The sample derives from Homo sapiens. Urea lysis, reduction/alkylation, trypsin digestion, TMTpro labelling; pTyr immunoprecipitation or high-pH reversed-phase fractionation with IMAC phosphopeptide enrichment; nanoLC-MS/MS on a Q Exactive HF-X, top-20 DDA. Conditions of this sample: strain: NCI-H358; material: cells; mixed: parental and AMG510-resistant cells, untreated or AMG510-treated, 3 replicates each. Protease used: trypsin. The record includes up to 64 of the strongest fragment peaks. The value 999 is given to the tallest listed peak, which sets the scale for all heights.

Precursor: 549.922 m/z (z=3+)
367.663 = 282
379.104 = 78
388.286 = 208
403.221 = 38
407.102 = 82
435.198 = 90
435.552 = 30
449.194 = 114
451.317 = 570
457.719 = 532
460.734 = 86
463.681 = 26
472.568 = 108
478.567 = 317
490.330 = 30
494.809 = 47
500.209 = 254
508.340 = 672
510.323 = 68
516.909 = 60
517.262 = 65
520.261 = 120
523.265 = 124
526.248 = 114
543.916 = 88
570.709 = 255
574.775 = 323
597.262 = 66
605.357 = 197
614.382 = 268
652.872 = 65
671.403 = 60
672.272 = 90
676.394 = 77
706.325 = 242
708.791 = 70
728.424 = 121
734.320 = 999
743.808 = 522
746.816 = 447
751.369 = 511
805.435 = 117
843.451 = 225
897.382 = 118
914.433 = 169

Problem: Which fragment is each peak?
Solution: 451.317 y1 | 508.340 y2 | 751.369 y3 | 914.433 y4 | 457.719 y4++ | 526.248 y5++ | 574.775 y6++ | 435.552 y7+++ | 478.567 y8+++ | 516.909 y9+++ | 500.209 b4 | 597.262 b5 | 734.320 b6 | 367.663 b6++ | 897.382 b7 | 449.194 b7++ | 570.709 b8++ | 490.330 y2-H2O | 706.325 a6 | 517.262 precursor-H3PO4+++ | 543.916 precursor-H2O+++ | 379.104 internal YY(ph)-CO | 407.102 internal YY(ph) | 520.261 internal ERPH

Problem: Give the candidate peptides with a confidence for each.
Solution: (ac)-GDERPHYY(ph)GK(tmtpro)
Match probability: 99%
Other candidates: none found